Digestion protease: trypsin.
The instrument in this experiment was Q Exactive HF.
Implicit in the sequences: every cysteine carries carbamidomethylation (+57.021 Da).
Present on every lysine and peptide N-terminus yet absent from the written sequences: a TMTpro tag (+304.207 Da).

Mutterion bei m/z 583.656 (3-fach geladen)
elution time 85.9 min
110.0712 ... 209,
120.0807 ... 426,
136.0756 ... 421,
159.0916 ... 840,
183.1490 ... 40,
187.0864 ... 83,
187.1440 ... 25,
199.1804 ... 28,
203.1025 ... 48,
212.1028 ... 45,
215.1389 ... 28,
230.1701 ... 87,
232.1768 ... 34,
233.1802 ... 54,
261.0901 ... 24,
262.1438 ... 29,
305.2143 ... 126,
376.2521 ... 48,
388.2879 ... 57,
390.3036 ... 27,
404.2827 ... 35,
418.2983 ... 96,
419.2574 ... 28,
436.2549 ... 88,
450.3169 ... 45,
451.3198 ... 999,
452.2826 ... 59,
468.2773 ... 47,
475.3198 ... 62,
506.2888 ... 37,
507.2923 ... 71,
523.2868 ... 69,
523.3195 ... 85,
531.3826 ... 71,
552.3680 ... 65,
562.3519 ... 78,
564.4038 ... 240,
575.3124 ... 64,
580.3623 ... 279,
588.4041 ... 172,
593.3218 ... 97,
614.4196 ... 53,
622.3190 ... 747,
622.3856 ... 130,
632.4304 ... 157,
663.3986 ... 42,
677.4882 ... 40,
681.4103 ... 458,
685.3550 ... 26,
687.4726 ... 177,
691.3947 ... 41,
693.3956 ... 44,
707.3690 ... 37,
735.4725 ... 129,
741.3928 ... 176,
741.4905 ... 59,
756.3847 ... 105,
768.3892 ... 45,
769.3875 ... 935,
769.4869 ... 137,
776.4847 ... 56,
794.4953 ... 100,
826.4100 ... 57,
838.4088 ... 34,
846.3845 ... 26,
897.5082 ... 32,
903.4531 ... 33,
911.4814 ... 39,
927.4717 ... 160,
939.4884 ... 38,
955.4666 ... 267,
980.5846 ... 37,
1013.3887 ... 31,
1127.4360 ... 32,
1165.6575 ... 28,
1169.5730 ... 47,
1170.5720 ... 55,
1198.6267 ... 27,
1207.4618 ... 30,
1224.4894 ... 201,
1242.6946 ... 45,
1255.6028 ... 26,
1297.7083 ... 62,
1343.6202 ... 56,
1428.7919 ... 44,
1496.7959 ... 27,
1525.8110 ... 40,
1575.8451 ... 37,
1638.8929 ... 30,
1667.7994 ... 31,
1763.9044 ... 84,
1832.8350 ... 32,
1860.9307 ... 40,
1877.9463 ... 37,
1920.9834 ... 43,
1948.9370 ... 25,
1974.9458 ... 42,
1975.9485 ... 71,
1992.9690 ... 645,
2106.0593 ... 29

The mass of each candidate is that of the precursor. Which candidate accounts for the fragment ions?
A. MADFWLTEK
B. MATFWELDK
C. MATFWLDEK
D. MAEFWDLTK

Choice A, MADFWLTEK.

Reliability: 99%
What each peak is:
y1+: 451.32
y2+: 580.36
y3+: 681.41
y4+: 794.50
b1+: 436.25
b2+: 507.29
b3+: 622.32
b4+: 769.39
b5+: 955.47
y2-H2O+: 562.35
y3-H2O+: 663.40
y4-H2O+: 776.48
a4+: 741.39
a5+: 927.47
int(LT-CO): 187.14
int(LT): 215.14
imm(F): 120.08
imm(W): 159.09
tag ion: 305.21